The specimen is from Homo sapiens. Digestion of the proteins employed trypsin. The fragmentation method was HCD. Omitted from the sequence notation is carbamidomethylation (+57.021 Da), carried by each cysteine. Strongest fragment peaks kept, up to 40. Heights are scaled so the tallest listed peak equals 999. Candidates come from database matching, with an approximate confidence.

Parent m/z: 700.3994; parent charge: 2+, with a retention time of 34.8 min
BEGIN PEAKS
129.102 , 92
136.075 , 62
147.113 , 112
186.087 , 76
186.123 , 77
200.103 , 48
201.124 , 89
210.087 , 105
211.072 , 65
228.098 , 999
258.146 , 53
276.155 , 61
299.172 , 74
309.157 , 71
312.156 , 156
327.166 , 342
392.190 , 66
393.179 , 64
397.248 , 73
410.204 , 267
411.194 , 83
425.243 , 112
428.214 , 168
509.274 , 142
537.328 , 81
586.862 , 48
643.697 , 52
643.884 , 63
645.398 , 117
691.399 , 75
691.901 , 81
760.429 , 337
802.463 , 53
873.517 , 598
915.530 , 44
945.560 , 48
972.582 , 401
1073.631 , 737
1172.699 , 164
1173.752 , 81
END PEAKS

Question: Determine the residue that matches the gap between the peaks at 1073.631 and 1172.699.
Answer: Taking the difference yields 99.068, in agreement with valine (V), residue mass 99.068.

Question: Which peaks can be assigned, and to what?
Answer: {"129.102": "y1-H2O", "147.113": "y1", "200.103": "a2", "201.124": "VT internal", "210.087": "b2-H2O", "211.072": "b2-NH3", "228.098": "b2", "299.172": "a3", "309.157": "b3-H2O", "327.166": "b3", "410.204": "b4-H2O", "428.214": "b4", "509.274": "b5-H2O", "645.398": "y5", "691.399": "parent-H2O(2+)", "691.901": "parent-H2O(2+) isotope", "760.429": "y6", "873.517": "y7", "972.582": "y8", "1073.631": "y9", "1172.699": "y10"}

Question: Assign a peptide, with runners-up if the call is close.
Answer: [Acetyl]-ANVTVLDTQIRK
Conf.: 99%
Other contenders: n/a

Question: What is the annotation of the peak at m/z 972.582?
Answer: Identity of m/z 972.582: y8 - the last 8 residues (VLDTQIRK), charge 1+.

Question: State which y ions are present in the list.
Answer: y1, y5, y6, y7, y8, y9 and y10.

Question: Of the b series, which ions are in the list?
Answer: b2, b3 and b4.

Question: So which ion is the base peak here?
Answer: At m/z 228.098 the ion is b2, which denotes the first 2 residues (AN), charge 1+.